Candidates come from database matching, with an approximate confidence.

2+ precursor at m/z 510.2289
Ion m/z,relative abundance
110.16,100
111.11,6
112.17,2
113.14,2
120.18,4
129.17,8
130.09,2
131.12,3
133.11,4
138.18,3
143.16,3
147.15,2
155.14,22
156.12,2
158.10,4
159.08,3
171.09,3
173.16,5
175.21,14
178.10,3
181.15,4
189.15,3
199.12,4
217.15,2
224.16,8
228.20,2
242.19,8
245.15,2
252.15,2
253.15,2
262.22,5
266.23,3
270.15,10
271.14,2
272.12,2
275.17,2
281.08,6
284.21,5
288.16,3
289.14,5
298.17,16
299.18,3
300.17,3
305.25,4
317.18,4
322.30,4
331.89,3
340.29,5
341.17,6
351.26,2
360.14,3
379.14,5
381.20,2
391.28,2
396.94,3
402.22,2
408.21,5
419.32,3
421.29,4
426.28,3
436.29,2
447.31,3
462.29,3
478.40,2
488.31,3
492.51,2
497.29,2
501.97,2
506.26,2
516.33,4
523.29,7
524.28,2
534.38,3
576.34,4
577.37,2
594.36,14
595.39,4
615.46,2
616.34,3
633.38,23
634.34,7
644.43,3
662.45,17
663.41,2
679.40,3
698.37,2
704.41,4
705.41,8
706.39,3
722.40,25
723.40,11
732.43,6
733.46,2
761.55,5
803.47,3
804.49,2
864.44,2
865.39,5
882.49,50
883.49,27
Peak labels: 175.21 = y1+ | 322.30 = y2+ | 436.29 = y3+ | 523.29 = y4+ | 594.36 = y5+ | 722.40 = y6+ | 882.49 = y7+ | 298.17 = b2+ | 426.28 = b3+ | 497.29 = b4+ | 698.37 = b6+ | 305.25 = y2-NH3+ | 576.34 = y5-H2O+ | 704.41 = y6-H2O+ | 705.41 = y6-NH3+ | 864.44 = y7-H2O+ | 865.39 = y7-NH3+ | 408.21 = b3-H2O+ | 270.15 = a2+ | 120.18 = Imm-F | 524.28 = y4+ isotope | 595.39 = y5+ isotope | 706.39 = y6-NH3+ isotope | 723.40 = y6+ isotope | 883.49 = y7+ isotope
Likeliest peptide: HC[Carbamidomethyl]QASNFR (prob. 0.99)
Calculated mass: 1018.4403 Da
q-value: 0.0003
Taxon: Trypanosoma brucei
Neutral mass: 1018.443 Da
Residues whose order the peaks leave open: none

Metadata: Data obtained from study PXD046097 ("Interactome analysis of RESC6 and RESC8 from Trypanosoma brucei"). Taxon: Trypanosoma brucei. The sample: strain: procyclic form 29-13; material: mitochondrial extract; extract: streptavidin pulldown of biotinylated proteins; genotype: RESC6-TurboID, RESC14 RNAi. Enzymatic digestion was performed using trypsin. Mass spectrometer: Orbitrap Fusion Lumos. Fragmentation method: HCD. Expect fragment mass errors of up to 0.5 m/z.